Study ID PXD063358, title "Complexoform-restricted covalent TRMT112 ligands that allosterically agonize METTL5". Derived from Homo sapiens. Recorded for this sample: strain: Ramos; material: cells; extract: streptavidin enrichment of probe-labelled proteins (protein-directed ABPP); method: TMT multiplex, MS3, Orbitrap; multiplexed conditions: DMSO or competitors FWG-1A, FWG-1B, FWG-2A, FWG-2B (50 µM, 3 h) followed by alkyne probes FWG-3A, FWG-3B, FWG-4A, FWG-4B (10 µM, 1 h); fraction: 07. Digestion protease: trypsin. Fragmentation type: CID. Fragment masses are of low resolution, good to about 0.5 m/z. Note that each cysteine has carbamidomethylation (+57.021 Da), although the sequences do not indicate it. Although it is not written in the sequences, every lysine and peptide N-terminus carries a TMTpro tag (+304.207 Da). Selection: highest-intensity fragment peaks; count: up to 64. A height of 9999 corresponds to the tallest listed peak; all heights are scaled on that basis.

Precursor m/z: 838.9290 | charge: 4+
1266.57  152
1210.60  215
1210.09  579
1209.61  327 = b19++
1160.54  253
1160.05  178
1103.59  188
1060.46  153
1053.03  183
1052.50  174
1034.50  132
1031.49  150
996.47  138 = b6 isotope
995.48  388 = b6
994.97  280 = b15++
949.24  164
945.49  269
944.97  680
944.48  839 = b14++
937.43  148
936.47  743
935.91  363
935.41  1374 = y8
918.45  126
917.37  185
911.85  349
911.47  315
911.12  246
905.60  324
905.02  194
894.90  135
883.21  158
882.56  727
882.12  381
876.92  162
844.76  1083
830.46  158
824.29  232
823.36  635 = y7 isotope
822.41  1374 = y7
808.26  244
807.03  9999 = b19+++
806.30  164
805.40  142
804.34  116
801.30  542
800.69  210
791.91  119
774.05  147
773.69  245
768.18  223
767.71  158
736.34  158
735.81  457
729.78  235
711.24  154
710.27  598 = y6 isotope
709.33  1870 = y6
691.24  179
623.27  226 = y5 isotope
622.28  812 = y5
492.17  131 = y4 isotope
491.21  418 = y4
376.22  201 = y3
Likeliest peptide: VLYDAEISQIHQSVTDTNVILSMDNSR
Probability: 0.90
Mods: only the fixed ones
Formula: C137[13C]7H235N37[15N]2O50S
Share of listed intensity explained: 60%
From protein: Keratin, type II cytoskeletal 2 epidermal (KRT2, P35908)
Location: 315-341
Measured neutral mass: 3351.687 Da